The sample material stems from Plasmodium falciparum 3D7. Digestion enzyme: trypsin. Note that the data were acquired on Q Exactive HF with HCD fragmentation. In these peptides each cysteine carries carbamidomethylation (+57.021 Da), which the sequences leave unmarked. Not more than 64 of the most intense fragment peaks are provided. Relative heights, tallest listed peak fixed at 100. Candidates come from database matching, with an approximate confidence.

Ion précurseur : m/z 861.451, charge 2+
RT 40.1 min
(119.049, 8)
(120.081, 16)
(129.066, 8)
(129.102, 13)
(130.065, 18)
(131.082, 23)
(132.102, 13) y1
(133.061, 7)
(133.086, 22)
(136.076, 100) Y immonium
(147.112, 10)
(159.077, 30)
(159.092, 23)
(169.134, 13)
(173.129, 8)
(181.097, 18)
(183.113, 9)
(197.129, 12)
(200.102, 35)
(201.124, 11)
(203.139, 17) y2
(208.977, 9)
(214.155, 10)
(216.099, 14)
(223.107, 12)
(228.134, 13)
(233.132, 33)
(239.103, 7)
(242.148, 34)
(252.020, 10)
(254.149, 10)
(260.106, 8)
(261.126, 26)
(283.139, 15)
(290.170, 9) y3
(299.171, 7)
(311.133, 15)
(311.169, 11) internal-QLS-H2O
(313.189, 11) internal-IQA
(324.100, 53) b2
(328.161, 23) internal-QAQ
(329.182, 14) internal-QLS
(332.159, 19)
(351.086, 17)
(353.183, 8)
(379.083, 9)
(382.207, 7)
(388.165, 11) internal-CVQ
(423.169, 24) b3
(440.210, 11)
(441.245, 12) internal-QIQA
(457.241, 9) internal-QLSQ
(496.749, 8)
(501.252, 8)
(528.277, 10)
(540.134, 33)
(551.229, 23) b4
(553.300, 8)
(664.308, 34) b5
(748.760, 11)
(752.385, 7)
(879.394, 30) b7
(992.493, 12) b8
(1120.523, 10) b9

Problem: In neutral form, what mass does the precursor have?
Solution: A neutral mass of 1720.887 Da follows from (m/z − 1.00728) × 2.

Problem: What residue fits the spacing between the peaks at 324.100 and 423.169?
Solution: Gap: 99.069 | Match: valine (V) | Residue mass: 99.068

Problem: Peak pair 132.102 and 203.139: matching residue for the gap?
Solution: The difference is 71.037, which corresponds to alanine (A), residue mass 71.037.

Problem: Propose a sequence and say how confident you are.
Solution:
1. YCVQLSQIQAQISAL [0.99]

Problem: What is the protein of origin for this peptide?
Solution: Keratin, type I cytoskeletal 10 (KRT10, P13645, Homo sapiens), residues 400 to 414.

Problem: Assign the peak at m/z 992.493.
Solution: Peak at m/z 992.493, assigned b8: the first 8 residues (YCVQLSQI), charge 1+.